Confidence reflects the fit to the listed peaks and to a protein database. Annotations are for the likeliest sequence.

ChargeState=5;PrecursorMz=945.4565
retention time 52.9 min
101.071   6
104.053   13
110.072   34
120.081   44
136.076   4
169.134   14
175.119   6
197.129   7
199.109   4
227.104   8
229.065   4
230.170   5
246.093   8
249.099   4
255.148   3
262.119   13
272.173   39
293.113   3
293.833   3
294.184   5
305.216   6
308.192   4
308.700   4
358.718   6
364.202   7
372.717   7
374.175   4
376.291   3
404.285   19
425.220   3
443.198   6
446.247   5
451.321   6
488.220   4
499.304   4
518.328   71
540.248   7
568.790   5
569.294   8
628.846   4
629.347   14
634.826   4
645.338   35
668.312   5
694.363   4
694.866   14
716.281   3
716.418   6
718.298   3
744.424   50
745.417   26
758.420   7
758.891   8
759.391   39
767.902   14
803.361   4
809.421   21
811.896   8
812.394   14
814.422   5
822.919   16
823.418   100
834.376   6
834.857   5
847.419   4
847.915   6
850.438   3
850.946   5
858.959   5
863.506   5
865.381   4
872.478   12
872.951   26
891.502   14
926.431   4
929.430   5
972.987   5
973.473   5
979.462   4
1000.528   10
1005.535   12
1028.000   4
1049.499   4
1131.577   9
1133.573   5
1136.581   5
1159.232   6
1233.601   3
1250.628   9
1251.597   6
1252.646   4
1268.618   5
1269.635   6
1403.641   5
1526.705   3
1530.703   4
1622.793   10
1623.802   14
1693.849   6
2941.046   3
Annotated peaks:
m/z 175.119: y1 +R
m/z 272.173: y2 +P
m/z 645.338: y5 +PFE
m/z 758.420: y6 +L
m/z 872.478: y7 +N
m/z 1000.528: y8 +Q
m/z 1131.577: y9 +M
m/z 1268.618: y10 +H
m/z 634.826: y10^2+
m/z 1622.793: y13 +PQE
m/z 811.896: y13^2+
m/z 1693.849: y14 +A
m/z 847.419: y14^2+
m/z 1403.641: y23^2+
m/z 404.285: b1 +[TMTpro]-V
m/z 518.328: b2 +N
m/z 744.424: b4 +PE
m/z 891.502: b5 +F
m/z 1005.535: b6 +N
m/z 1136.581: b7 +M
m/z 1250.628: b8 +N
m/z 255.148: y2-NH3
m/z 1251.597: y10-NH3
m/z 1028.000: y17-NH3^2+
m/z 1233.601: b8-NH3
m/z 376.291: a1
m/z 169.134: internal PV-CO
m/z 197.129: internal PV
m/z 199.109: internal PE-CO
m/z 227.104: internal PE
m/z 246.093: internal NM
m/z 262.119: internal FN
m/z 294.184: internal PPV
m/z 374.175: internal PEF
m/z 443.198: internal PVMD
m/z 488.220: internal NPEF
m/z 540.248: internal PPVMD
m/z 668.312: internal PPVMDQ
m/z 101.071: immonium Q
m/z 104.053: immonium M
m/z 110.072: immonium H
m/z 120.081: immonium F
m/z 305.216: intact tag
m/z 812.394: y13^2+ 13C
m/z 847.915: y14^2+ 13C
m/z 1623.802: y13 13C
Interpretation: [TMTpro]-VNPEFNMNPPVMDQFNMNLDQHLAPQEHMQNLPFEPR
Match confidence: very strong, 99%
Modified residues: a TMTpro tag on the N-terminus
Theoretical neutral mass: 4722.2201 Da
Mass error: +5.5 ppm
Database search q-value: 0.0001
Order not shown by the fragments: P3-E4, P9-Q14, F15-L23, P25-E27, P33-E35

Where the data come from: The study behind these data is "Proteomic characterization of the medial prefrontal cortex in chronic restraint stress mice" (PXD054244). The sample was taken from Mus musculus. Conditions of this sample: material: medial prefrontal cortex. Enzymatic digestion was performed using trypsin. Data acquired on Orbitrap Fusion Lumos.